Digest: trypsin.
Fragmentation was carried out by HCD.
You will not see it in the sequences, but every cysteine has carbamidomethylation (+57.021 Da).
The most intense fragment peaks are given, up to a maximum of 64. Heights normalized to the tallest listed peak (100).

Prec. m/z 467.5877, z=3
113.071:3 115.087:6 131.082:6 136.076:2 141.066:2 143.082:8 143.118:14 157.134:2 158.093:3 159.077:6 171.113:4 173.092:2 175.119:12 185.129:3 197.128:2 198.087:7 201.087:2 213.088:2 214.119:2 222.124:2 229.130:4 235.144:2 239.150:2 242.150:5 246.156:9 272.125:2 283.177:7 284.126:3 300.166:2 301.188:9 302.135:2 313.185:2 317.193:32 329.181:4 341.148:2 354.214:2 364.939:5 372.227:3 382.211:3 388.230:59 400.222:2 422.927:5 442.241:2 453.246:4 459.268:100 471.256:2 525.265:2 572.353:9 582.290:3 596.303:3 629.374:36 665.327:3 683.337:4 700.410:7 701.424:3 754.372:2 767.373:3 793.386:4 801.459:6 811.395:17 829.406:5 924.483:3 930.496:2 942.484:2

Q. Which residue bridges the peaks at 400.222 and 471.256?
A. gap=71.034; residue=alanine (A); residue mass=71.037

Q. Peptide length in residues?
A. 16 residues in total.

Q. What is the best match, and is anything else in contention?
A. GTGIAAQ(+0.98)TAGIAAAAR
Confidence: 0.99
Alternatives: none

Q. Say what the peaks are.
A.
175.12	y1
246.16	y2
317.19	y3
388.23	y4
459.27	y5
572.35	y6
629.37	y7
700.41	y8
801.46	y9
930.50	y10
159.08	b2
329.18	b4
400.22	b5
471.26	b6
829.41	b10
942.48	b11
158.09	y1-NH3
229.13	y2-NH3
300.17	y3-NH3
442.24	y5-NH3
141.07	b2-H2O
198.09	b3-H2O
382.21	b5-H2O
453.25	b6-H2O
582.29	b7-H2O
683.34	b8-H2O
754.37	b9-H2O
811.40	b10-H2O
924.48	b11-H2O
131.08	a2
301.19	a4
372.23	a5
115.09	int(AA-CO)
143.08	int(AA)
143.12	int(GI-CO)
157.13	int(IA-CO)
171.11	int(GI)
173.09	int(TA)
185.13	int(IA)
201.09	int(AQ(+0.98))
214.12	int(AAA)
242.15	int(GIA)
272.13	int(AAQ(+0.98))
284.13	int(AQ(+0.98)T-H2O)
302.14	int(AQ(+0.98)T)
313.19	int(GIAA)

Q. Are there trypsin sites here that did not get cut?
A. It has none.

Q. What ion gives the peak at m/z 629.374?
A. m/z 629.374 is y7: the last 7 residues (GIAAAAR), charge 1+.